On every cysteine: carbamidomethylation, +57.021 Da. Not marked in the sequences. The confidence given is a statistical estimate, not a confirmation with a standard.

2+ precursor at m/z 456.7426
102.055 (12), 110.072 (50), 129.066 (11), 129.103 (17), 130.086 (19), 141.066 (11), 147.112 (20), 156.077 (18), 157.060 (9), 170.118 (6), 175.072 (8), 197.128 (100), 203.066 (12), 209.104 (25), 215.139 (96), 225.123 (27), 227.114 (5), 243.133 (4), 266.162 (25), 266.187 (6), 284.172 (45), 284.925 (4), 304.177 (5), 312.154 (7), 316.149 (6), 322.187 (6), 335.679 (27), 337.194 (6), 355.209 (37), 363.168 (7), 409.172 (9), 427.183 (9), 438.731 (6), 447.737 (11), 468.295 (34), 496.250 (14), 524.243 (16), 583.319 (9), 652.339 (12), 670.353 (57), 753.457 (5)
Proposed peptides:
1) ELSDIAHK (99%)
PTMs: none | Precursor mass error: -0.7 ppm | Intensity explained: 71% | Measured neutral mass: 911.471 Da
Matched peaks: 147.11 = y1; 284.17 = y2; 355.21 = y3; 468.30 = y4; 583.32 = y5; 670.35 = y6; 335.68 = y6²⁺; 243.13 = b2; 129.10 = y1-H2O; 130.09 = y1-NH3; 266.16 = y2-H2O; 652.34 = y6-H2O; 225.12 = b2-H2O; 312.15 = b3-H2O; 427.18 = b4-H2O; 102.06 = a1; 215.14 = a2; 447.74 = precursor-H2O²⁺; 175.07 = SD-CO internal; 203.07 = SD internal; 209.10 = AH internal; 316.15 = LSD internal; 322.19 = IAH internal; 110.07 = immonium H

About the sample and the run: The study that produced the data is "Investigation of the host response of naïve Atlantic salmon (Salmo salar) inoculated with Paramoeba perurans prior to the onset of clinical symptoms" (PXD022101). Species sampled: Salmo salar. Conditions of this sample: material: blood serum. Cleavage enzyme: trypsin. The spectra come from Q Exactive, and fragmentation was by HCD.